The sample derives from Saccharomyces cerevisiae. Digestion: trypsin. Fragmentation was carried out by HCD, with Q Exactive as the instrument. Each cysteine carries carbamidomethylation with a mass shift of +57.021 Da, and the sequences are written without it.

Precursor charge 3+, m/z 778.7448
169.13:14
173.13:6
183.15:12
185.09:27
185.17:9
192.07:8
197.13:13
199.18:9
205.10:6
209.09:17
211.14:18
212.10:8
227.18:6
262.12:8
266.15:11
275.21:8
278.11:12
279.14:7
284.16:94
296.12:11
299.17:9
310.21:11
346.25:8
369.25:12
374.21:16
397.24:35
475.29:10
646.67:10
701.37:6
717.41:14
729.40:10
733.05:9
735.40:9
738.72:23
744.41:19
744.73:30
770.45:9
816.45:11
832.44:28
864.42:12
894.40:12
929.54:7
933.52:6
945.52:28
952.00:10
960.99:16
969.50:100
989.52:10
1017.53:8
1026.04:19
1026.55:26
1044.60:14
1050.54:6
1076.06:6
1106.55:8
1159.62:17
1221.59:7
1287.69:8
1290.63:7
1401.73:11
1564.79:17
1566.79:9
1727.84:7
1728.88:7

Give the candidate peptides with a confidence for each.
  SPVLPLYYNQDVLDELEAKK	99%

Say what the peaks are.
275.21 (y_2); 346.25 (y_3); 475.29 (y_4); 717.41 (y_6); 832.44 (y_7); 945.52 (y_8); 1044.60 (y_9); 1159.62 (y_10); 1287.69 (y_11); 1401.73 (y_12); 701.37 (y_12 2+); 1564.79 (y_13); 1727.84 (y_14); 864.42 (y_14 2+); 969.50 (y_16 2+); 1026.04 (y_17 2+); 185.09 (b_2); 284.16 (b_3); 397.24 (b_4); 770.45 (b_7); 1290.63 (b_11); 960.99 (y_16-NH3 2+); 1017.53 (y_17-NH3 2+); 266.15 (b_3-H2O); 369.25 (a_4); 169.13 (int. PV-CO); 183.15 (int. LP-CO); 197.13 (int. PV); 211.14 (int. LP); 278.11 (int. YN); 310.21 (int. PVL); 374.21 (int. PLY)